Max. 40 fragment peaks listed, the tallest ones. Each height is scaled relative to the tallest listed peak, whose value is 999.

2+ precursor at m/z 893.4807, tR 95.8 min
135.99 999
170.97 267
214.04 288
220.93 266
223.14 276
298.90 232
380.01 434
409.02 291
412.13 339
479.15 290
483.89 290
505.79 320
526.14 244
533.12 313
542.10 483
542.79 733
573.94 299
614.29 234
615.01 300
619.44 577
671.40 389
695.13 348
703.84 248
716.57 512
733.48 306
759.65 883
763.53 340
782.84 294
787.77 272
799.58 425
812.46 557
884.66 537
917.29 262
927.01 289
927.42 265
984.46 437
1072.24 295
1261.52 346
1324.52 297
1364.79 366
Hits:
1. LANVM[Oxidation]SGLGNTGLPLNAK (probable)
Modifications: oxidation on M5
Precursor error: +0.8 ppm
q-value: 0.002
Protein match: Peptidase (H16_A3007, Q0K7D9)
Protein positions: 72-89
Order taken from the database: L1-N3, M5-L8, N10-L13, P14-K18
Peak identities:
298.90: b3
483.89: y10-H2O++
542.10: y5
614.29: b6-H2O
671.40: b7-H2O
695.13: y14++
884.66: parent-H2O++
927.42: y9
984.46: y10
1324.52: b14-NH3

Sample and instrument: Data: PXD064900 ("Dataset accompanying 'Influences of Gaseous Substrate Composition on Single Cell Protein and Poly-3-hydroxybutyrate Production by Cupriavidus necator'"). Derived from Cupriavidus necator H16. Proteins were digested with trypsin. Instrument: Orbitrap Fusion Lumos. Low-resolution MS/MS; allow 0.5 m/z on fragment masses.